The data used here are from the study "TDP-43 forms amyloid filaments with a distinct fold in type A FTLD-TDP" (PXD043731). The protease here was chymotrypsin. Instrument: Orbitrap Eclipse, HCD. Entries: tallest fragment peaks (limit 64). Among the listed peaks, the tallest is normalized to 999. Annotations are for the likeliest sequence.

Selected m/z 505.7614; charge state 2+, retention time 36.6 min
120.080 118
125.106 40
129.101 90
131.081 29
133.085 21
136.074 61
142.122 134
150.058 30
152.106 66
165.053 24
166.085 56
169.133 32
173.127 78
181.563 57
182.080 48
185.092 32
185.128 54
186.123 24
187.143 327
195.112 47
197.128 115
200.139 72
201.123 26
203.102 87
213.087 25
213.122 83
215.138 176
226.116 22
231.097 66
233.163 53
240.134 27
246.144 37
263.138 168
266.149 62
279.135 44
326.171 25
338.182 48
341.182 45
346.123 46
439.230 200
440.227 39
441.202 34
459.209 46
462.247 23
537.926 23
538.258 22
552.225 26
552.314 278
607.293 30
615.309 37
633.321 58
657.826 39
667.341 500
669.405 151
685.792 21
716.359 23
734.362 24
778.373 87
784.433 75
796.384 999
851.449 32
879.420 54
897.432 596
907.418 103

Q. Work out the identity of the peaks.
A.
* 182.080 = y1
* 338.182 = y2
* 439.230 = y3
* 552.314 = y4
* 667.341 = y5
* 796.384 = y6
* 897.432 = y7
* 215.138 = b2
* 459.209 = b4
* 778.373 = y6-H2O
* 879.420 = y7-H2O
* 197.128 = b2-H2O
* 326.171 = b3-H2O
* 441.202 = b4-H2O
* 187.143 = a2
* 203.102 = TE-CO internal
* 213.087 = TE-H2O internal
* 231.097 = TE internal
* 346.123 = TED internal
* 136.074 = imm Y

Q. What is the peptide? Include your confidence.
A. LTEDITRY
Probability correct: 99%

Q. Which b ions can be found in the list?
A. b2 and b4.

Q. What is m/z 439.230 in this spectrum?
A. The ion at m/z 439.230 is y3, corresponding to the last 3 residues (TRY), charge 1+.

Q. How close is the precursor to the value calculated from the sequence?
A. The theoretical m/z is 505.7613, which gives an error of +0.2 ppm.

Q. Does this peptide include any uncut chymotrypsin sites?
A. 1 altogether: after L1.